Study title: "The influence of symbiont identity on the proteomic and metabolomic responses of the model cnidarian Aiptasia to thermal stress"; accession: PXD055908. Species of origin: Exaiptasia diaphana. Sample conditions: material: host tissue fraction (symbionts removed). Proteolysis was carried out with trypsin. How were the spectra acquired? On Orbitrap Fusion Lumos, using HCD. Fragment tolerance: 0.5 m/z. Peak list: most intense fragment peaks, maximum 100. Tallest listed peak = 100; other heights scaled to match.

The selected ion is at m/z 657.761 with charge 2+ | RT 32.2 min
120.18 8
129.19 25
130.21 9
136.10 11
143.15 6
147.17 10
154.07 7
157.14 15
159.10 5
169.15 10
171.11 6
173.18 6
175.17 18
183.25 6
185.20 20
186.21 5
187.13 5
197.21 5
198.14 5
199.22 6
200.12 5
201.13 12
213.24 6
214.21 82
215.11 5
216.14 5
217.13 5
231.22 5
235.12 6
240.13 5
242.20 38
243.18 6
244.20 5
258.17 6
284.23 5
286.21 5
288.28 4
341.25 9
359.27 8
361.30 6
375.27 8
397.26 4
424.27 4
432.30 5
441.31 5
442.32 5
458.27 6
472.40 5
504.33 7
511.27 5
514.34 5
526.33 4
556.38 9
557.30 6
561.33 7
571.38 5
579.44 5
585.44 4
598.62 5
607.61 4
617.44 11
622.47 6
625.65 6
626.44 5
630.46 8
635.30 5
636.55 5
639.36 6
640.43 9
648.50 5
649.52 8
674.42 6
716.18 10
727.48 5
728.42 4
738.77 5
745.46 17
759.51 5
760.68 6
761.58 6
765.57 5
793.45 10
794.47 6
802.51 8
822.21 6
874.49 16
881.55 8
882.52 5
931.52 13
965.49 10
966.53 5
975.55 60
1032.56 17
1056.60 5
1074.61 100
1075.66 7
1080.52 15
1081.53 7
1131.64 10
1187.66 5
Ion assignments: 120.18 [immonium F] | 157.14 [y1-H2O] | 159.10 [immonium W] | 175.17 [y1] | 217.13 [b2-H2O] | 235.12 [b2] | 361.30 [y2] | 458.27 [y3-NH3] | 504.33 [b5-H2O] | 561.33 [b6-H2O] | 622.47 [y4] | 793.45 [y6] | 794.47 [y6 13C] | 965.49 [y8] | 966.53 [y8 13C] | 1080.52 [y9] | 1081.53 [y9 13C]
First choice: SM(+15.99)DGDGNFNWR
Match probability: 90%
Elemental formula: C54H75N17O20S | Explained intensity: 14% | Backbone bonds with an ion: 6 of 10 | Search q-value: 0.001 | Organism: Exaiptasia diaphana | Observed mass: 1313.507 Da